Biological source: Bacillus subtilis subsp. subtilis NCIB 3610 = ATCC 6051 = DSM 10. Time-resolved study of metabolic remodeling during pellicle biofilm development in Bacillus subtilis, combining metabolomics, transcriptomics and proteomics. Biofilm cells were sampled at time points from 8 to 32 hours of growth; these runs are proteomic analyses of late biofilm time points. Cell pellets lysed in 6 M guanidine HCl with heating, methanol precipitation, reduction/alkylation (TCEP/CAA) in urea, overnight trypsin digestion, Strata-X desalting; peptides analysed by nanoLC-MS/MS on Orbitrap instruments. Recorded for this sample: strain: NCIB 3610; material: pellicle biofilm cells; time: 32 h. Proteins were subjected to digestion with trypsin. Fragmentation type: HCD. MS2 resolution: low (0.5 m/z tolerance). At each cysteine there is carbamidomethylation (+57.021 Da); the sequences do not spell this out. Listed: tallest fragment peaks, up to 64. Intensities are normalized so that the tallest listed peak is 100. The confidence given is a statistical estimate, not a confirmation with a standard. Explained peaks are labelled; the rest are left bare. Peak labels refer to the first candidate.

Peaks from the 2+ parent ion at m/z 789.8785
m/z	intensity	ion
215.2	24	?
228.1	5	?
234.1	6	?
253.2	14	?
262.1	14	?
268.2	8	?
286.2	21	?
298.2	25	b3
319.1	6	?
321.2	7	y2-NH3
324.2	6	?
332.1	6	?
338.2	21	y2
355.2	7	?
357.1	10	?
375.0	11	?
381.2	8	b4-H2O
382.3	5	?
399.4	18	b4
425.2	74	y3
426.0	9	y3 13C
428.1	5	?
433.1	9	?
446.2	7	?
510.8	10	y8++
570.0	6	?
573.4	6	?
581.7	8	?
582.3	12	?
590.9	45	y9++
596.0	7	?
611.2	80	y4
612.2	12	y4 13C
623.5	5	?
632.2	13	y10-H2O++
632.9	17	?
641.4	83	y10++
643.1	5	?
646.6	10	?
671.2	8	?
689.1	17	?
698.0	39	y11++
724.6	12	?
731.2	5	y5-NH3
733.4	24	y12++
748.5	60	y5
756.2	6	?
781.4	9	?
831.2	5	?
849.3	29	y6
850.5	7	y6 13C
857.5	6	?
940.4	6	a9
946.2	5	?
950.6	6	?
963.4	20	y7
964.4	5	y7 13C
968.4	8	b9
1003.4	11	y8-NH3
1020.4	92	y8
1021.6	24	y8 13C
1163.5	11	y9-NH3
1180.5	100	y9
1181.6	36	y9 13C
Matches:
1. IAITCGNTHWSYR, 0.99
Elemental formula: C69H103N21O20S | Monoisotopic mass: 1577.7409 Da | Matched intensity: 74% | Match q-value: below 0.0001 | From protein: 2,3-dihydroxybenzoate-AMP ligase (dhbE, P40871) | Organism: Bacillus subtilis